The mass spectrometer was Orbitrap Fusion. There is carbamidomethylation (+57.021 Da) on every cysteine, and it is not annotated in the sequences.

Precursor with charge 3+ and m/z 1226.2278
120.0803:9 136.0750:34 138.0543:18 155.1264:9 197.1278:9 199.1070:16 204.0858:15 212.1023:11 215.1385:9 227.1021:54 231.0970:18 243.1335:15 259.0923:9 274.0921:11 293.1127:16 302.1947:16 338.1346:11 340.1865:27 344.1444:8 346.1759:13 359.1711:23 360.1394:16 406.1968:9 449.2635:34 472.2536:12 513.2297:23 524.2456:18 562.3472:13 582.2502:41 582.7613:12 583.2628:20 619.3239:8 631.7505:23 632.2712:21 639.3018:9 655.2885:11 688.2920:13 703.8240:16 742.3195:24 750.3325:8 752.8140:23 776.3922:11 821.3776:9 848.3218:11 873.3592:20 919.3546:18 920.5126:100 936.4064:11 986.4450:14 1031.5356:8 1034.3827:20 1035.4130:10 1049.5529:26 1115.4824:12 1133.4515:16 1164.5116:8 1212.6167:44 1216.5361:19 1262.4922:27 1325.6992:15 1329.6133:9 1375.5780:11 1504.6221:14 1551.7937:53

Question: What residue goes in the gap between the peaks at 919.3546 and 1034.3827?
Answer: The residue matching the gap of 115.0281 is aspartate (D), residue mass 115.0269.

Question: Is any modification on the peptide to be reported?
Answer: Yes, it is modified: a heavy SILAC label on R2, phosphorylation on S6 and a heavy SILAC label on K31.

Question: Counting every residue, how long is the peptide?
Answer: It contains 31 residues.

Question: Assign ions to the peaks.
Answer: 920.5126 -> y7 | 227.1021 -> int(EP) | 1551.7937 -> y12 | 1212.6167 -> y9 | 582.2502 -> b6-H3PO4 | 449.2635 -> y3 | 136.0750 -> Imm-Y | 1262.4922 -> b12 | 340.1865 -> int(PEI) | 1049.5529 -> y8 | 631.7505 -> b12^2 | 752.8140 -> b14^2 | 359.1711 -> int(PNF) | 513.2297 -> b5 | 1034.3827 -> b10 | 583.2628 -> b6-H3PO4+i | 231.0970 -> int(TE) | 919.3546 -> b9 | 360.1394 -> int(TEE) | 293.1127 -> int(EY) | 199.1070 -> int(EP-CO) | 703.8240 -> b14-H3PO4^2 | 302.1947 -> y2 | 1133.4515 -> b11 | 243.1335 -> int(EI) | 1325.6992 -> y10 | 1504.6221 -> b14 | 562.3472 -> y4 | 688.2920 -> b13^2 | 582.7613 -> b12-H3PO4^2 | 472.2536 -> int(PNFI) | 936.4064 -> b10-H3PO4 | 848.3218 -> b8 | 1375.5780 -> b13 | 212.1023 -> int(PN) | 821.3776 -> b9-H3PO4 | 639.3018 -> b13-H3PO4^2 | 155.1264 -> y1 | 259.0923 -> int(EE) | 215.1385 -> int(EI-CO) | 120.0803 -> Imm-F | 406.1968 -> int(IEY) | 619.3239 -> int(PNFIF) | 344.1444 -> int(DVE) | 1031.5356 -> y8-H2O | 1164.5116 -> b12-H3PO4

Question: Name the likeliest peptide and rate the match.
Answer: SR[Label:13C(6)15N(4)]GSDS[Phospho]PAADVEIEYVTEEPEIYEPNFIFFK[Label:13C(6)15N(2)] [95%]

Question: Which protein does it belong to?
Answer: Splicing factor 3B subunit 2 (SF3B2, Q13435), residues 357 to 387.

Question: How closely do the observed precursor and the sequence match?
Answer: theoretical_mz=1226.2294; error=-1.3 ppm.

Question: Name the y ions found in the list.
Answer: y1, y2, y3, y4, y7, y8, y9, y10 and y12.

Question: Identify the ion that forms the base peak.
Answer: m/z 920.5126 is labelled y7, which refers to the last 7 residues (PNFIFFK), charge 1+.